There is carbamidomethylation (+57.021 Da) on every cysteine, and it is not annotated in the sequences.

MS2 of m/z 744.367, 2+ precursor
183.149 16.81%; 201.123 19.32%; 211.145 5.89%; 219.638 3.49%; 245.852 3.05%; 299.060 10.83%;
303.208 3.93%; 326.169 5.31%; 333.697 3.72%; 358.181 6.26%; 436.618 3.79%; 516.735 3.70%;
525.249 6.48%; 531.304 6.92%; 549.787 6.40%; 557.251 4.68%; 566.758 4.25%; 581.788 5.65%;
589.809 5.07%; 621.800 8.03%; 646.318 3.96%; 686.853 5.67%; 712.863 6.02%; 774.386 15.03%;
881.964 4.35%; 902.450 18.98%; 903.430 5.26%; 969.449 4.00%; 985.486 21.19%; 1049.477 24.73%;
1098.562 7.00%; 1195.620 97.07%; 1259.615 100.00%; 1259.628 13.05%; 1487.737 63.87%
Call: DLPLM(ox)QQDNNRK - 99%
Molecular formula: C60H102N20O22S
Calculated monoisotopic mass: 1486.7198 Da
Explained intensity: 74%
Cleavages seen: 9 of 11
Source protein: Guanine nucleotide exchange factor MSS4 homolog (LOC113494096, A0A7E5VIG2)
Location: 51-62
Observed mass: 1486.719 Da
Marked peaks:
183.15: int(LP-28)
201.12: a2
211.15: int(LP)
303.21: y2
326.17: b3
358.18: int(PLM(ox))
516.74: y8-17(2+)
525.25: y8(2+)
531.30: y4
549.79: y9-64(2+)
581.79: y9(2+)
621.80: y10-17(2+)
646.32: y5
686.85: y11(2+)
774.39: y6
902.45: y7
985.49: y8-64
1049.48: y8
1098.56: y9-64
1195.62: y10-64
1259.62: y10

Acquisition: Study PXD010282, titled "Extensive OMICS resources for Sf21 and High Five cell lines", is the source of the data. The study covers Spodoptera frugiperda and Trichoplusia ni. Sample details: strain: High Five; material: cells; extract: tryptic peptides, high pH reversed-phase prefractionated; method: MaxQuant Andromeda peak list, HCD FTMS. Protease: trypsin. Fragment peaks have been charge-reduced to 1+ wherever their charge could be determined.